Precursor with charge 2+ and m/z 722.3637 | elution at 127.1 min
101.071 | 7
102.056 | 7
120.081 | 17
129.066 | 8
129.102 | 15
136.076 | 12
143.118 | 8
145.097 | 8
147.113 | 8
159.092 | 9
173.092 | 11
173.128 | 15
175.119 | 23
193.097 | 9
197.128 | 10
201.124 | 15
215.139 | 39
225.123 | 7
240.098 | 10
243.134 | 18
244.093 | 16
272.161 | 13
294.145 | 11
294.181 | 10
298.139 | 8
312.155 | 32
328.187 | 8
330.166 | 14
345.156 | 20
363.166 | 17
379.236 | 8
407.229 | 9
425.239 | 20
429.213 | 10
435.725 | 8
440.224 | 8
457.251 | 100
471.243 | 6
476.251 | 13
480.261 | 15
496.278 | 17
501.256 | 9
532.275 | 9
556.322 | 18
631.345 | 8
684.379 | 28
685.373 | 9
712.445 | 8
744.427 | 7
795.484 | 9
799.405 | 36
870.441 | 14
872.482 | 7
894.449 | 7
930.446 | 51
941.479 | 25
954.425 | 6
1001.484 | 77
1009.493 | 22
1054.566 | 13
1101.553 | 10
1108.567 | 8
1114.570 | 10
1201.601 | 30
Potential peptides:
- EISIAMDQVPANR (prob. 99%)
Calculated monoisotopic mass: 1442.7188 Da | Error: -4.1 ppm | Explained intensity: 59% | Backbone bonds with an ion: 9 of 12 | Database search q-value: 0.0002 | Measured neutral mass: 1442.713 Da
Interpreted peaks:
- y4, 457.251
- y9, 1001.484
- y8, 930.446
- a2, 215.139
- y7, 799.405
- b3-H2O, 312.155
- y11, 1201.601
- y6, 684.379
- y1, 175.119
- b4-H2O, 425.239
- y5, 556.322
- b2, 243.134
- b5-H2O, 496.278
- DQ internal, 244.093
- IS-CO internal, 173.128
- IS internal, 201.124
- b3, 330.166
- SIA internal, 272.161
- VP internal, 197.128
- y10, 1114.570
- y4-NH3, 440.224
- b2-H2O, 225.123
- imm(Q), 101.071
- a1, 102.056

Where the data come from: Proteolysis was carried out with trypsin. Fragmentation: HCD; instrument: Q Exactive.